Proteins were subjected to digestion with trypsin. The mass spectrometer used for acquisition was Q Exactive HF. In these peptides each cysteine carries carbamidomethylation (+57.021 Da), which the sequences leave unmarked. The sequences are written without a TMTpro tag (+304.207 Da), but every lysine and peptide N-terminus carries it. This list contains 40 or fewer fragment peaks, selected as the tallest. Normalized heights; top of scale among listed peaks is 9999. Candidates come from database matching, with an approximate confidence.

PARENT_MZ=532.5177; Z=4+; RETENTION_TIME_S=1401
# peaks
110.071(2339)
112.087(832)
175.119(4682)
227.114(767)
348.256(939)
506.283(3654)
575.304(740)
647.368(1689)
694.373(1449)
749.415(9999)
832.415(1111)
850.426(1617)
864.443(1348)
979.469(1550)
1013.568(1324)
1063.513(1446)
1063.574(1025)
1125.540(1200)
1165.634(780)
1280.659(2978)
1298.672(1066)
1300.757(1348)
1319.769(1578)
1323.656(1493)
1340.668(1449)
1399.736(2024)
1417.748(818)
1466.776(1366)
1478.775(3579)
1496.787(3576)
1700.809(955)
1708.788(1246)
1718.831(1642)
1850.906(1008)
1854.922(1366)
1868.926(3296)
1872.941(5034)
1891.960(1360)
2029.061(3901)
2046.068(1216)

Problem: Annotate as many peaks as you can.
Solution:
  749.42 y6
  175.12 y1
  506.28 y4
  1280.66 b6-H3PO4
  110.07 Imm-H
  1718.83 b9
  979.47 y8
  864.44 y7
  1700.81 b9-H2O
  112.09 Imm-R-NH3
  1165.63 b5-H3PO4

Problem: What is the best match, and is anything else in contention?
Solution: KES(+79.97)DDDSRPPHR (confidence 0.99)